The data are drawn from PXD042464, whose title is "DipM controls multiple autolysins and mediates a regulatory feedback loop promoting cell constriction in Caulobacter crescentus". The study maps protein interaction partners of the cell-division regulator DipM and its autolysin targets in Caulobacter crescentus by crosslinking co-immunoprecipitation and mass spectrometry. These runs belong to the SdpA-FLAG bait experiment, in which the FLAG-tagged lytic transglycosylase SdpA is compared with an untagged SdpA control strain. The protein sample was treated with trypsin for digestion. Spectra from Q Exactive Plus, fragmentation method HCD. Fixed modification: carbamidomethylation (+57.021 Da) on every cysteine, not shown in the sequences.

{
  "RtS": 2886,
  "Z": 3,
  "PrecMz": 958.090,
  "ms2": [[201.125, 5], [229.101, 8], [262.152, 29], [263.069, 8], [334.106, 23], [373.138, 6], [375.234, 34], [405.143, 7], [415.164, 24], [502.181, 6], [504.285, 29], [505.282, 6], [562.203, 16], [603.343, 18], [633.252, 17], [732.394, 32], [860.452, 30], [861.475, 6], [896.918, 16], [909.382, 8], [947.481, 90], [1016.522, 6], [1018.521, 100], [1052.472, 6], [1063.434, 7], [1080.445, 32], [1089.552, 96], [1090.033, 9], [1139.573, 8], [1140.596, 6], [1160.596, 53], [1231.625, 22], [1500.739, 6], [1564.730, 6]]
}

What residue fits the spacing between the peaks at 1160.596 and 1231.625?
The observed gap, 71.029, agrees with the residue mass of alanine (A), 71.037.

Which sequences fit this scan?
* ISSSEEFEGNPMADM[Oxidation]AAAASQEVELSR [0.85]
* ISSSEEFEGNPM[Oxidation]ADMAAAASQEVELSR [0.15]
The site of the modification is ambiguous.

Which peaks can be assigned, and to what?
  262.152 y2
  375.234 y3
  504.285 y4
  603.343 y5
  732.394 y6
  860.452 y7
  947.481 y8
  1018.521 y9
  1089.552 y10
  1160.596 y11
  1231.625 y12
  1564.730 y15
  896.918 y17^2
  201.125 b2
  909.382 b8
  1080.445 b10
  1500.739 y15-CH4SO
  1063.434 b10-NH3
  229.101 int. PM
  263.069 int. DM[Oxidation]
  334.106 int. ADM[Oxidation]
  405.143 int. ADM[Oxidation]A
  415.164 int. PMAD
  562.203 int. PMADM[Oxidation]